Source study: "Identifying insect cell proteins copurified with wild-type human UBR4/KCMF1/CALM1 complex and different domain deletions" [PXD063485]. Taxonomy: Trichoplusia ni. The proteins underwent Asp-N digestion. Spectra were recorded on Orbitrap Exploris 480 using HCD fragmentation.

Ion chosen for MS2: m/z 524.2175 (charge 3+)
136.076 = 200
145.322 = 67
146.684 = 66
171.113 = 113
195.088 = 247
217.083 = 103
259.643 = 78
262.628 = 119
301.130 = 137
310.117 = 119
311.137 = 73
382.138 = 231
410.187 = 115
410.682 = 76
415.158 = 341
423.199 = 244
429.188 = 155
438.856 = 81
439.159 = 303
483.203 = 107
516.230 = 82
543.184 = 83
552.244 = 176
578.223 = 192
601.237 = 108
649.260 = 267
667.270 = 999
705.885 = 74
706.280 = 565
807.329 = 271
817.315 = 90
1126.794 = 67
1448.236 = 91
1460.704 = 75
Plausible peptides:
  DEHGIDPTGAYHGDS, 99%
Formula: C65H91N19O27 | Theoretical neutral mass: 1569.6332 Da | Cleavages seen: 9 of 14 | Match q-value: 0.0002 | Residues the ladder does not order: D1-H3, H12-S15
Fragment matches: 136.076: imm(Y) | 171.113: internal-GI | 195.088: internal-HG | 217.083: a2 | 301.130: internal-YH | 310.117: internal-HGD | 382.138: b3 | 415.158: y4 | 423.199: internal-HGID | 429.188: internal-GAYH | 439.159: b4 | 552.244: b5 | 578.223: y5 | 649.260: y6 | 667.270: b6 | 706.280: y7 | 807.329: y8